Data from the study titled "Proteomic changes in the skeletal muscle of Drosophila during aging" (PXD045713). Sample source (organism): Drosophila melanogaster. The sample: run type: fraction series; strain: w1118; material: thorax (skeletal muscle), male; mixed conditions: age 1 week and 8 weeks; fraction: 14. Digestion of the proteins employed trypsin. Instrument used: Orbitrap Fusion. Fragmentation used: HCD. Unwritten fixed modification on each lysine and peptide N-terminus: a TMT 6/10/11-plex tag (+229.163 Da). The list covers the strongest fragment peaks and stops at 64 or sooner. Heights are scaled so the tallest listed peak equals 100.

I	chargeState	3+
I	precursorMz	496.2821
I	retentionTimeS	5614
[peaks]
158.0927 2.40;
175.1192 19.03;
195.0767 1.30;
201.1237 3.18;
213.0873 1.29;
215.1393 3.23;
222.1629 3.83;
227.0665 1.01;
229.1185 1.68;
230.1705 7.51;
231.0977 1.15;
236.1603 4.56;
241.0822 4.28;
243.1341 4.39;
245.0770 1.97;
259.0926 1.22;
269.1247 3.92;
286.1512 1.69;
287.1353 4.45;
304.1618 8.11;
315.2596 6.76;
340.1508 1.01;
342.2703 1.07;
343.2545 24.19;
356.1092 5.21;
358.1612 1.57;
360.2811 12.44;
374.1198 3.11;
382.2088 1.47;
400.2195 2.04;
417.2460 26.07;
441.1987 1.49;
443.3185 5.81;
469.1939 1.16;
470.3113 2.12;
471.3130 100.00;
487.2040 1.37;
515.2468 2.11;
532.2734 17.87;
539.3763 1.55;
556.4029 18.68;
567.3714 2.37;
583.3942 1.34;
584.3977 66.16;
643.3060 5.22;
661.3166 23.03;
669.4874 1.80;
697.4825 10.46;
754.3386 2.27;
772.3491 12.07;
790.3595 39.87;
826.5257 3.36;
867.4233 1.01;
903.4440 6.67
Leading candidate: IQLLEEDLER 0.99
Molecular formula: C62[13C]4H112N15[15N]O22
Calculated monoisotopic mass: 1485.8242 Da
Matched intensity: 92%
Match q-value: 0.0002
Marked peaks:
175.1192  y_1 +R
304.1618  y_2 +E
417.2460  y_3 +L
532.2734  y_4 +D
661.3166  y_5 +E
790.3595  y_6 +E
903.4440  y_7 +L
343.2545  b_1 +I
471.3130  b_2 +Q
584.3977  b_3 +L
697.4825  b_4 +L
826.5257  b_5 +E
158.0927  y_1-NH3
286.1512  y_2-H2O
287.1353  y_2-NH3
400.2195  y_3-NH3
515.2468  y_4-NH3
643.3060  y_5-H2O
772.3491  y_6-H2O
567.3714  b_3-NH3
315.2596  a_1
443.3185  a_2
556.4029  a_3
669.4874  a_4
201.1237  internal DL-CO
215.1393  internal LE-CO
227.0665  internal ED-H2O
229.1185  internal DL
231.0977  internal EE-CO
241.0822  internal EE-H2O
243.1341  internal LE
245.0770  internal ED
259.0926  internal EE
340.1508  internal EDL-H2O
356.1092  internal EED-H2O
358.1612  internal EDL
374.1198  internal EED
487.2040  internal LEED
230.1705  tag ion